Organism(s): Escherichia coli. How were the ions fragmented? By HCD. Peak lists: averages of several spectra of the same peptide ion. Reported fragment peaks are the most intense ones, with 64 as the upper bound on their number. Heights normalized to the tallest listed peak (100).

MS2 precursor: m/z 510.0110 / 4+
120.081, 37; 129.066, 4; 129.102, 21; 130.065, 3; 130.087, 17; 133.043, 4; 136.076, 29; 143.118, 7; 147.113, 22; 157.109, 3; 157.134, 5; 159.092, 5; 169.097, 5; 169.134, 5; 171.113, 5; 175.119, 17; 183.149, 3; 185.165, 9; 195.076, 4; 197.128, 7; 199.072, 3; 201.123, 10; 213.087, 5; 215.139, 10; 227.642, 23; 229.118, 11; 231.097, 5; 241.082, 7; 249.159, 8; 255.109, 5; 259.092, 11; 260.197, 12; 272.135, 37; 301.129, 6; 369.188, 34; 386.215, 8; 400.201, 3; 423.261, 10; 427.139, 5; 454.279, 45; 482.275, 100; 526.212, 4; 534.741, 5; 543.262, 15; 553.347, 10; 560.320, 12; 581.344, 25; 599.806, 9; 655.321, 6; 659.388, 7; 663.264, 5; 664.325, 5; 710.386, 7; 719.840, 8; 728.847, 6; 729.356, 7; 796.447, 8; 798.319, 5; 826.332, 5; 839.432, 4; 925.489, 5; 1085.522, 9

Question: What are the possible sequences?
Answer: {"RDPIVEEIC[Carbamidomethyl]EHVHYIK": "near certain, 99%"}

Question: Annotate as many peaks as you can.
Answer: 147.113: y_1 +K, 260.197: y_2 +I, 423.261: y_3 +Y, 560.320: y_4 +H, 659.388: y_5 +V, 796.447: y_6 +H, 925.489: y_7 +E, 1085.522: y_8 +C[Carbamidomethyl], 543.262: y_8++, 599.806: y_9++ +I, 400.201: y_9+++, 664.325: y_10++ +E, 728.847: y_11++ +E, 272.135: b_2 +RD, 369.188: b_3 +P, 482.275: b_4 +I, 581.344: b_5 +V, 710.386: b_6 +E, 839.432: b_7 +E, 129.102: y_1-H2O, 130.087: y_1-NH3, 655.321: y_10-H2O++, 719.840: y_11-H2O++, 255.109: b_2-NH3, 454.279: a_4, 553.347: a_5, 201.123: internal VE-CO, 213.087: internal DP, 229.118: internal VE, 231.097: internal EE-CO, 241.082: internal EE-H2O, 259.092: internal EE, 301.129: internal HY, 427.139: internal C[Carbamidomethyl]EH, 526.212: internal C[Carbamidomethyl]EHV, 133.043: immonium C(cam), 136.076: immonium Y, 729.356: y_11++ M+1